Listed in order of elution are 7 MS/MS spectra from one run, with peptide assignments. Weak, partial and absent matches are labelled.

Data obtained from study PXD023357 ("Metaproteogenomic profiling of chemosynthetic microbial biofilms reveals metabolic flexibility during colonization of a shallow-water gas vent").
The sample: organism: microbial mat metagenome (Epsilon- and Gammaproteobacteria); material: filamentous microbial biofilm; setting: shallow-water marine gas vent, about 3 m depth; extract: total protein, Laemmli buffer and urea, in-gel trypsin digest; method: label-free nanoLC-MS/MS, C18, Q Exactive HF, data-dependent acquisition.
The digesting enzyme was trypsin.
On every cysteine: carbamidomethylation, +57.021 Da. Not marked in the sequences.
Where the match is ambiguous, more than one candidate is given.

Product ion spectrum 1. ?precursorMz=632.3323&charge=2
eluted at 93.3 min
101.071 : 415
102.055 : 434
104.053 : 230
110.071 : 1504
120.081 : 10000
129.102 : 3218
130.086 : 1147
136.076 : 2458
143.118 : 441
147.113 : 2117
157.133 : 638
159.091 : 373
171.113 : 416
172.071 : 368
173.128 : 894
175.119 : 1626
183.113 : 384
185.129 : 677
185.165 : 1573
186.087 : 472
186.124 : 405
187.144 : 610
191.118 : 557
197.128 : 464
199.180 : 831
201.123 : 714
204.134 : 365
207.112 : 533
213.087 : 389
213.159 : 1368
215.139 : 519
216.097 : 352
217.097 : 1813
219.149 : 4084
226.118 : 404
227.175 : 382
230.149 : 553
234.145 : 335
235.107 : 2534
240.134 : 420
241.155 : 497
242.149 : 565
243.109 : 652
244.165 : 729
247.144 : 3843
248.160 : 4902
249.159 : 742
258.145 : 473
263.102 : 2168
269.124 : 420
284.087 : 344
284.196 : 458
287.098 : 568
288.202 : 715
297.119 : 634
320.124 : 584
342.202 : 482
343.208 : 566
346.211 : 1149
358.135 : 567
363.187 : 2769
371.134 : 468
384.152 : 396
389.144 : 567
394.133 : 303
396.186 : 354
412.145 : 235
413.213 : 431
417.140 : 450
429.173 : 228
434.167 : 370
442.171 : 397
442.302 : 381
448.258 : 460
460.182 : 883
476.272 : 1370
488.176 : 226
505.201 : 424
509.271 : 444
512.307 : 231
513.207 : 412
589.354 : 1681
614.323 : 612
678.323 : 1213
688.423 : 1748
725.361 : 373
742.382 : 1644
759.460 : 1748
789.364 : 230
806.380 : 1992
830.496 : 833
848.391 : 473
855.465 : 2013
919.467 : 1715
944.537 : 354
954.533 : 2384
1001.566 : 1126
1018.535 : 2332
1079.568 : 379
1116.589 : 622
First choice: FDGNAAVILN[Deamidated]TK, probability 99%
Molecular formula: C56H90N14O19
Calculated monoisotopic mass: 1262.6507 Da
Precursor mass error: -0.5 ppm
Peak annotations:
m/z 120.08: immonium F
m/z 129.10: y1-H2O+
m/z 130.09: y1-NH3+
m/z 147.11: y1+
m/z 230.15: y2-H2O+
m/z 235.11: a2+
m/z 242.15: internal AAV
m/z 243.11: internal GNA
m/z 248.16: y2+
m/z 263.10: b2+
m/z 284.20: internal AVI
m/z 287.10: internal DGN
m/z 320.12: b3+
m/z 342.20: internal ILN[Deamidated]
m/z 358.14: internal DGNA
m/z 363.19: y3+
m/z 417.14: b4-NH3+
m/z 434.17: b4+
m/z 476.27: y4+
m/z 488.18: b5-NH3+
m/z 505.20: b5+
m/z 589.35: y5+
m/z 688.42: y6+
m/z 759.46: y7+
m/z 830.50: y8+
m/z 944.54: y9+
m/z 1001.57: y10+
m/z 1116.59: y11+

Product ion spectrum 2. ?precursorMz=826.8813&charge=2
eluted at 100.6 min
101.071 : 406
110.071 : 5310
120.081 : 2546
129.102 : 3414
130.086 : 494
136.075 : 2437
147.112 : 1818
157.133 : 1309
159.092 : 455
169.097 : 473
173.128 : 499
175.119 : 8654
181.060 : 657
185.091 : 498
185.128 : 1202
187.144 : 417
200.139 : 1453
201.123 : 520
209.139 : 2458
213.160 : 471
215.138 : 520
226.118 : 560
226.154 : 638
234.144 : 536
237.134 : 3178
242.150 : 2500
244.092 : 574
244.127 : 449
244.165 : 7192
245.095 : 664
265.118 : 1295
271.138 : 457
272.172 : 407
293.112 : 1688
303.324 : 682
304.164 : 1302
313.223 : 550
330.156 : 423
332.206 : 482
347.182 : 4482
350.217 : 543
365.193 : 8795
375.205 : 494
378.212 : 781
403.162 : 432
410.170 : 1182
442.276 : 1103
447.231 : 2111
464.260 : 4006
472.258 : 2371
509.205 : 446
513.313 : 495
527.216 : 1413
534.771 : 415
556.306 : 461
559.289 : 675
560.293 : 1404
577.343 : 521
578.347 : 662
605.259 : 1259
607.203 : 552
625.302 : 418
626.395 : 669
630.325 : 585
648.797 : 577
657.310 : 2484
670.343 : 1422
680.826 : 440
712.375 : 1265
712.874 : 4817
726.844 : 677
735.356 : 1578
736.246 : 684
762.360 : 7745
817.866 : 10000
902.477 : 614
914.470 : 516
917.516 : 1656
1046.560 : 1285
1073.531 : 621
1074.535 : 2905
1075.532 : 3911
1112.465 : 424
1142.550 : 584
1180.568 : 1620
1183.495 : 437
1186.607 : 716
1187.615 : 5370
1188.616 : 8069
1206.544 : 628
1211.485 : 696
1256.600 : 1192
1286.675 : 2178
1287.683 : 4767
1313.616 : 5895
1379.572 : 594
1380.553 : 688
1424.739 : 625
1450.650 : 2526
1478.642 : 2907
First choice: EYYEEYQIAPAVR with a sodium ion in place of a proton (+21.982 Da) (unlocalised), probability 90%
Peak annotations:
m/z 101.07: immonium Q
m/z 136.08: immonium Y
m/z 175.12: y1+
m/z 265.12: a2+
m/z 293.11: b2+
m/z 442.28: y4+
m/z 513.31: y5+
m/z 607.20: b4+
m/z 626.40: y6+
m/z 680.83: y11++
m/z 736.25: b5+
m/z 762.36: y12++
m/z 917.52: y8+
m/z 1046.56: y9+
m/z 1180.57: y10-NH3+
m/z 1183.50: a9+
m/z 1211.49: b9+
m/z 1379.57: b11+
m/z 1450.65: a12+
m/z 1478.64: b12+

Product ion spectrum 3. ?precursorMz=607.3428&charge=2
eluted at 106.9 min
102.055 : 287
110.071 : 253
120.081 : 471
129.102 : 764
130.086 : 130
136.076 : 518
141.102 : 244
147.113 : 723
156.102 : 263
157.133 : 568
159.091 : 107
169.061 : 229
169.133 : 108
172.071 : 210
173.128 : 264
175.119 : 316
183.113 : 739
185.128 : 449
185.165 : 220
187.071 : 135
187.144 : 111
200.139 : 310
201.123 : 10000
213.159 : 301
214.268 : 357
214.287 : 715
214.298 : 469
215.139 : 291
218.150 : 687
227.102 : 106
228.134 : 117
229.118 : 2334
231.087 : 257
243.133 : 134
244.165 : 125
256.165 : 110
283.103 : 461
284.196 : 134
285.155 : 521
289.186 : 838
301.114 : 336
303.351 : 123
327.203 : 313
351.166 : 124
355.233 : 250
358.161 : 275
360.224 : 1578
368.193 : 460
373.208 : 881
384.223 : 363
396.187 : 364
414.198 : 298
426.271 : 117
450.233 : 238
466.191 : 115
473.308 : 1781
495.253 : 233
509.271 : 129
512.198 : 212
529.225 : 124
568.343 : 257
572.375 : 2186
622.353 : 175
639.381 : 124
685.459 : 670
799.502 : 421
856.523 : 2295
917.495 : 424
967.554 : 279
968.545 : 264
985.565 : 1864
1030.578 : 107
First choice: unidentified

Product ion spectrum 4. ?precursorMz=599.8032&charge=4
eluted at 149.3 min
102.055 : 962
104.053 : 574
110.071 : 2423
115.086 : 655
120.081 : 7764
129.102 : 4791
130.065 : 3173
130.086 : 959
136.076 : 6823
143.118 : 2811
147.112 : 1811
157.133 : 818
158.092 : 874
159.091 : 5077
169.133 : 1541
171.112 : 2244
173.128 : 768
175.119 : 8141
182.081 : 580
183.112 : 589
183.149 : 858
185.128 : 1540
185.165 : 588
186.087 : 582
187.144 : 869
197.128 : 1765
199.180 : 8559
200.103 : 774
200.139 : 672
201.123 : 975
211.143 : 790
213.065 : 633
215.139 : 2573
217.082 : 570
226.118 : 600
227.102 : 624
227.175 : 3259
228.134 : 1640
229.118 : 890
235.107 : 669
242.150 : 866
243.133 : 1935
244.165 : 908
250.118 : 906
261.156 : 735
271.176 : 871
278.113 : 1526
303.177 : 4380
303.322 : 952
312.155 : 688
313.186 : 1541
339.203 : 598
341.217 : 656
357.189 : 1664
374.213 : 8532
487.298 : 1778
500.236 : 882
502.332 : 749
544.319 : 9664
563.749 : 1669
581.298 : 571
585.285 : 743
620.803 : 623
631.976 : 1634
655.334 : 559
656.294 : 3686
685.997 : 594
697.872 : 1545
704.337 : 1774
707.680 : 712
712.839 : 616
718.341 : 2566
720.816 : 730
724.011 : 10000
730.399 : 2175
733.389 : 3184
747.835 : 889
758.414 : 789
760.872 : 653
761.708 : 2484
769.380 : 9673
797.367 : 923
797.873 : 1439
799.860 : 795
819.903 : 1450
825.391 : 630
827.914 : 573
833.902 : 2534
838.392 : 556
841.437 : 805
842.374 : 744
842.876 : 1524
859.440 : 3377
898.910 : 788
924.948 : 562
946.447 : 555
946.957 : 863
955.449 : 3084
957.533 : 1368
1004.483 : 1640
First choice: LINYSLVVGGTGPLDEWGIAGAR + a calcium ion in place of two protons (+37.947 Da) (site open), probability 90%
Peak annotations:
m/z 102.06: immonium E
m/z 136.08: immonium Y
m/z 158.09: y1-NH3+
m/z 159.09: immonium W
m/z 175.12: y1+
m/z 199.18: a2+
m/z 200.10: internal AGA
m/z 227.18: b2+
m/z 242.15: internal GIA
m/z 303.18: y3+
m/z 313.19: internal VVGG
m/z 341.22: b3+
m/z 357.19: y4-NH3+
m/z 374.21: y4+
m/z 487.30: y5+
m/z 544.32: y6+
m/z 730.40: y7+
m/z 747.84: y15++
m/z 797.37: y16++
m/z 797.87: y16++ isotope
m/z 838.39: y17-NH3++
m/z 841.44: y8-H2O+
m/z 859.44: y8+
m/z 946.96: y19++

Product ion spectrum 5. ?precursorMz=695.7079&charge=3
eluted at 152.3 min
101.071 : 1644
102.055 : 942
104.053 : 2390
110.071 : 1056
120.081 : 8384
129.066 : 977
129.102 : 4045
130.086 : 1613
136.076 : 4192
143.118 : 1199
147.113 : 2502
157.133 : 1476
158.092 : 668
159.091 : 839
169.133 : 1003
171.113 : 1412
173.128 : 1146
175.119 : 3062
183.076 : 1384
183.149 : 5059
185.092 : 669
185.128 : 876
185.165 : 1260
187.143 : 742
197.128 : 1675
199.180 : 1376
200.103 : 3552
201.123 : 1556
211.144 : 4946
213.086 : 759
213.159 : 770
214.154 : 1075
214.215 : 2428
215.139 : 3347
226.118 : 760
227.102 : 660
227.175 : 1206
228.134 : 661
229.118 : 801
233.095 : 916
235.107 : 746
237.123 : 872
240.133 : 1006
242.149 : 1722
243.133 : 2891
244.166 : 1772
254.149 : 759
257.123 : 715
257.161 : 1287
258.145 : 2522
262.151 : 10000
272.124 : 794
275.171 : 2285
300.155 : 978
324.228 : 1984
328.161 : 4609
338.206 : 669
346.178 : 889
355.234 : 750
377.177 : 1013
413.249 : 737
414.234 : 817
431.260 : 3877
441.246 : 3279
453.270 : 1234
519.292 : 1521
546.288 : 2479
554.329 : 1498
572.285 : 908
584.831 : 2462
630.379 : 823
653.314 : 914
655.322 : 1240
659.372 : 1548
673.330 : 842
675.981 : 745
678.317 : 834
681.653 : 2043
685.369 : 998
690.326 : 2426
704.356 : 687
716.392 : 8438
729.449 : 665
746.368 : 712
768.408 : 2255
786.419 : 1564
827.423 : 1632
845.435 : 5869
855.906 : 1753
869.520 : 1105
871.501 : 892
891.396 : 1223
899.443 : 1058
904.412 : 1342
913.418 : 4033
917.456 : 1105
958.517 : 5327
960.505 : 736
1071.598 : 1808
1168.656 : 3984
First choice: KEQSVITMPLLEGLDGVQK, probability 90%
Molecular formula: C91H157N23O30S
Calculated monoisotopic mass: 2084.1187 Da
Precursor mass error: -8.1 ppm
Peak annotations:
m/z 101.07: immonium Q
m/z 102.06: immonium E
m/z 104.05: immonium M
m/z 129.10: y1-H2O+
m/z 130.09: y1-NH3+
m/z 147.11: y1+
m/z 185.09: b3-NH3++
m/z 237.12: b4++
m/z 240.13: b2-H2O+
m/z 257.16: y2-H2O+
m/z 258.15: b2+
m/z 272.12: internal DGV
m/z 275.17: y2+
m/z 300.16: internal LEG
m/z 324.23: internal PLL
m/z 346.18: internal ITM
m/z 413.25: y4-H2O+
m/z 414.23: y4-NH3+
m/z 431.26: y4+
m/z 453.27: internal PLLE
m/z 546.29: y5+
m/z 584.83: y11++
m/z 659.37: y6+
m/z 685.37: b12++
m/z 716.39: y7+
m/z 827.42: y8-H2O+
m/z 845.44: y8+
m/z 958.52: y9+
m/z 1071.60: y10+
m/z 1168.66: y11+

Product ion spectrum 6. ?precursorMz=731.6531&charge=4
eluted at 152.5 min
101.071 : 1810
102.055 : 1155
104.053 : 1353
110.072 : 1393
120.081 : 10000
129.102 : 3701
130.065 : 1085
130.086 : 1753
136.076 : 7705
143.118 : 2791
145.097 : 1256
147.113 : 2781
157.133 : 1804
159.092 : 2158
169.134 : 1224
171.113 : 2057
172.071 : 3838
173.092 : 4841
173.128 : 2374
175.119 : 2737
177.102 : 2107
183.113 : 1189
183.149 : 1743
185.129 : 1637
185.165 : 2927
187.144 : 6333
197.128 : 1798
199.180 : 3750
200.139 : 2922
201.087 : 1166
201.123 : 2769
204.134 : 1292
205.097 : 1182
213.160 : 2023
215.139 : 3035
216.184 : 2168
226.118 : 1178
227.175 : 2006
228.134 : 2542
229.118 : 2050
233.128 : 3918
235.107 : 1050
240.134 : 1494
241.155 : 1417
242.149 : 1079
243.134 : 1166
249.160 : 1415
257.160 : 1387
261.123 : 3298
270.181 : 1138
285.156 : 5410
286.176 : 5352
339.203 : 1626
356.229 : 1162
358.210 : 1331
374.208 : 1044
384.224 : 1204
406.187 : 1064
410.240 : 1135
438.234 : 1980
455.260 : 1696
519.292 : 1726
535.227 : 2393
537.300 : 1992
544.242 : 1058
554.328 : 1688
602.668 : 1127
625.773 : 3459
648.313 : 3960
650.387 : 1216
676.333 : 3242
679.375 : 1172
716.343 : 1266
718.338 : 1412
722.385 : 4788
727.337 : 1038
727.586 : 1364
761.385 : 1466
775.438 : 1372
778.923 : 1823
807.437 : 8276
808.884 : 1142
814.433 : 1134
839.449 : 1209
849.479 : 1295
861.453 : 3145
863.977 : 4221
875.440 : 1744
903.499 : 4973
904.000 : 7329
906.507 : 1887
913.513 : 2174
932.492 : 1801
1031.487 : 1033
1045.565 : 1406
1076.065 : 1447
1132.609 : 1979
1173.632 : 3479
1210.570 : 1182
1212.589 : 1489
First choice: GNLVAVITDGTAVLGLGNVGGLAGKPVM[Oxidation]EGK, probability 90%
Molecular formula: C127H219N35O41S
Calculated monoisotopic mass: 2922.5848 Da
Precursor mass error: -0.5 ppm
Peak annotations:
m/z 102.06: immonium E
m/z 104.05: immonium M
m/z 129.10: y1-H2O+
m/z 130.09: y1-NH3+
m/z 147.11: y1+
m/z 172.07: b2+
m/z 204.13: y2+
m/z 257.16: a3+
m/z 285.16: b3+
m/z 356.23: a4+
m/z 384.22: b4+
m/z 438.23: b5-NH3+
m/z 455.26: b5+
m/z 537.30: b6-NH3+
m/z 554.33: b6+
m/z 650.39: b7-NH3+
m/z 676.33: y6+
m/z 861.45: y8+
m/z 906.51: y19++
m/z 932.49: y9+
m/z 1045.57: y10+

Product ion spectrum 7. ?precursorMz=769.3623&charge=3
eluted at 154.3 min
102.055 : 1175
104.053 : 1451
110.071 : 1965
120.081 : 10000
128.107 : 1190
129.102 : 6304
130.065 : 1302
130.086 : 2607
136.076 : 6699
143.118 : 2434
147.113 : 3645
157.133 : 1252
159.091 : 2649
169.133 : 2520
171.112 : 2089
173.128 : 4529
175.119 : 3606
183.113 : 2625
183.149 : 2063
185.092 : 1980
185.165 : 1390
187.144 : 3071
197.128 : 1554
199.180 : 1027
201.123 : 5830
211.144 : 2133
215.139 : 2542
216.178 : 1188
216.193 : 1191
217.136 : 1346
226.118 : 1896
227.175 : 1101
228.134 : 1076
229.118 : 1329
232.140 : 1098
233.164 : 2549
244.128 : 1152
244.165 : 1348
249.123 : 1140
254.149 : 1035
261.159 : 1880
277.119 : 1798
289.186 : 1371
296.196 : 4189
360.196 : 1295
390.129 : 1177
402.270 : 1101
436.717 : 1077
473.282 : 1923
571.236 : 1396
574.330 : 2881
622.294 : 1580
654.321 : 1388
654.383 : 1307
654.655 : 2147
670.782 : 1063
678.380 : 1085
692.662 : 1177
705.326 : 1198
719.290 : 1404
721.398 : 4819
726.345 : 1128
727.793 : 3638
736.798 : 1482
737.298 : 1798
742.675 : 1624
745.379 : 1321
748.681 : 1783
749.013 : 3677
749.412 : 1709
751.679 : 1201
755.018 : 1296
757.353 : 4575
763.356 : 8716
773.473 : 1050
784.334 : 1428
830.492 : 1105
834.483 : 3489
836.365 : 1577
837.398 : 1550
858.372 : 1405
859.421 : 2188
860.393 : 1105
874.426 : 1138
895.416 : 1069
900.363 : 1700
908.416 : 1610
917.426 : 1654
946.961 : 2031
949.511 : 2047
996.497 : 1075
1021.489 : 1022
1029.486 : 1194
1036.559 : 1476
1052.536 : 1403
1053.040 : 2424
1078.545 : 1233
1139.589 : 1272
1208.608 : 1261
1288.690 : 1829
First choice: unassigned